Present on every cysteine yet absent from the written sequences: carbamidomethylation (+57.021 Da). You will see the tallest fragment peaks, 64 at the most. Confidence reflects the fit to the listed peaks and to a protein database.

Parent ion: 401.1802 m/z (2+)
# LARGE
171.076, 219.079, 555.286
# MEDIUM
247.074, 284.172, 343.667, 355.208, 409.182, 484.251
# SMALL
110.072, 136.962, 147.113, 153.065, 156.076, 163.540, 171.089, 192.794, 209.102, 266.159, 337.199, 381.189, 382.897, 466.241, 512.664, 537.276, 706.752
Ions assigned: y(5) 555.286, a(2) 219.079, b(2) 247.074, y(4) 484.251, y(3) 355.208, y(2) 284.172, int AEAH 409.182, y(6)²⁺ 343.667, y(5)-H2O 537.276, immonium H 110.072, y(4)-H2O 466.241, int AH 209.102, y(1) 147.113, y(3)-H2O 337.199, y(2)-H2O 266.159
Shortlist: {"DMAEAHK": 0.99}
PTMs: none; Mass error: -3.5 ppm; Protein match: 26S proteasome non-ATPase regulatory subunit 9 (PSMD9, O00233); Location: 111-117; Observed mass: 800.346 Da; Order not shown by the fragments: none

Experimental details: Organism of origin: Homo sapiens. Digestion: trypsin. Method used for fragmentation: HCD.